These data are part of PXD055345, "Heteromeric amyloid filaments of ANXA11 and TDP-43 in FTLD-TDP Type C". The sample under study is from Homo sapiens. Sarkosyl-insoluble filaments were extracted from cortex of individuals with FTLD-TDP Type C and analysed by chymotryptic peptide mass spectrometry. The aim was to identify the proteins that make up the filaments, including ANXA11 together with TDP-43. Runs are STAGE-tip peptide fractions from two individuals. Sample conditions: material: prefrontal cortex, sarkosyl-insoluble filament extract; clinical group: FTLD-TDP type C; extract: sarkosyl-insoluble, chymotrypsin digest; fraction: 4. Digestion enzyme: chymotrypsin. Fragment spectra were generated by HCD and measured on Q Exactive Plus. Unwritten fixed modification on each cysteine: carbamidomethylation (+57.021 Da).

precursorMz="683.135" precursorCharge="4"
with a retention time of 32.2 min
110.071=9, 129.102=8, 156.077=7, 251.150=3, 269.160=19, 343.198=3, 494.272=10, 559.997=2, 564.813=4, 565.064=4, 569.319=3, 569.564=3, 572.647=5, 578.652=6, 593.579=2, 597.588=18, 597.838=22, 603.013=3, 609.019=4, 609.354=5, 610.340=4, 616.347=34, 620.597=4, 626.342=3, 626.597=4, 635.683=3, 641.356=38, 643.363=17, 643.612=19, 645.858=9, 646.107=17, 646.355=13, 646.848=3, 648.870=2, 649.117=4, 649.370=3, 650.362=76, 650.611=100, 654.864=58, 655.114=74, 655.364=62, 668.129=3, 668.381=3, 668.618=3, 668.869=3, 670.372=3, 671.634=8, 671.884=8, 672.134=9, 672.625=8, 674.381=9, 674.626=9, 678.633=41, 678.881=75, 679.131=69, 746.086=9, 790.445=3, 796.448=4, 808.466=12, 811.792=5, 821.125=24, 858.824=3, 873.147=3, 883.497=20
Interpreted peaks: 269.160 y2 +HL, 494.272 y5 +PGA, 808.466 y8 +SVK, 616.347 y17+++, 796.448 y22+++, 597.588 y22++++, 626.342 y23++++ +D, 343.198 b3 +KVD, 883.497 b8, 559.997 b15+++, 603.013 b16+++ +E, 641.356 b17+++ +D, 670.372 b18+++ +S, 746.086 b20+++ +VK, 821.125 b23+++ +PGA, 251.150 y2-H2O, 678.633 precursor-H2O++++, 678.881 precursor-NH3++++, 110.071 imm. H, 597.838 y22++++ 13C, 626.597 y23++++ 13C, 679.131 precursor-NH3++++ 13C
Sequence: KVDGRVVEPKRAVSREDSVKPGAHL [fairly high, 90%]
Theoretical neutral mass: 2728.5096 Da; Explained intensity: 42%; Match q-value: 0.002; From protein: Heterogeneous nuclear ribonucleoprotein A3 (HNRNPA3, P51991); Residues: 99-123; Termini: one end was not made by the enzyme; Order not fixed by the main ion series: K1-V2, G4-E8, P9-R15, V19-K20, P21-A23, H24-L25